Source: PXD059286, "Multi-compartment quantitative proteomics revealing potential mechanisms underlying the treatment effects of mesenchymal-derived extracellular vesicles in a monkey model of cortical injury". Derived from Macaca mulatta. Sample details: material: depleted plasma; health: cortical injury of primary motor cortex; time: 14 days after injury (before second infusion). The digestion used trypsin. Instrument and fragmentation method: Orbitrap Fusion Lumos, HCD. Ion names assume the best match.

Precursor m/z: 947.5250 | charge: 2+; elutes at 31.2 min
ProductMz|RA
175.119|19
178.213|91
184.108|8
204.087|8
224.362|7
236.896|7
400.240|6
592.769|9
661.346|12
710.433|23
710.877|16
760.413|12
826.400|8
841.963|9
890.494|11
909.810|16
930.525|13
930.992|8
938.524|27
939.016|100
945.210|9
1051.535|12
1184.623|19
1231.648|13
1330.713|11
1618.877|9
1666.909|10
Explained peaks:
175.12: y1 +R
710.43: y6
1231.65: y11
1330.71: y12 +V
841.96: y15^2 +PVR
890.49: y16^2 +P
1184.62: b11
661.35: b12^2 +H
710.88: b13^2 +V
760.41: b14^2 +V
1618.88: b15 +V
184.11: a2
938.52: precursor-H2O^2
939.02: precursor-NH3^2
Top hit: NPPVRVHASPEHVVVTR, 0.99
Mods: none
Elemental formula: C83H136N28O23
Calculated mass: 1893.0333 Da
Mass error: +1.1 ppm
Share of listed intensity explained: 59%
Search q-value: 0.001
Observed mass: 1893.035 Da
Residues whose order the peaks leave open: P3-R5, H7-E11